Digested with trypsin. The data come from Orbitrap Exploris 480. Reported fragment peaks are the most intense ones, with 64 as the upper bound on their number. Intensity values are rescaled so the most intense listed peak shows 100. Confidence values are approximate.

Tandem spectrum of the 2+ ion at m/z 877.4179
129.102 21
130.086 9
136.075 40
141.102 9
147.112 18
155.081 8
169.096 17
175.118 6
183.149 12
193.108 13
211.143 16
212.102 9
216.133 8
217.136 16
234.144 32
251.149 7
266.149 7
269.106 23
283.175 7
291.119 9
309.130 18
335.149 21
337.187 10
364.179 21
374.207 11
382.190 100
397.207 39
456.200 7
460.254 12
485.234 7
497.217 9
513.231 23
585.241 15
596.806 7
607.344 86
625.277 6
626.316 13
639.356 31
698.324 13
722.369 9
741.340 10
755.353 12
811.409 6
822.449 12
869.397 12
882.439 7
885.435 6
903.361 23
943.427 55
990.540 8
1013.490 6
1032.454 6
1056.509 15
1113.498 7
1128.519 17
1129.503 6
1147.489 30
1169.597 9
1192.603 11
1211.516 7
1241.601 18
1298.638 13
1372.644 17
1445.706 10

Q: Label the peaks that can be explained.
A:
mz,ion
175.118,y1
335.149,y2
943.427,y8
1056.509,y9
1169.597,y10
1298.638,y11
1445.706,y12
309.130,b3
456.200,b4
585.241,b5
698.324,b6
811.409,b7
291.119,b3-H2O
397.207,internal PELG

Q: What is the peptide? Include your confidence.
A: GNHFEILPPELGDC[Carbamidomethyl]R (secure, 99%)

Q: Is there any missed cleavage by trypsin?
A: Zero.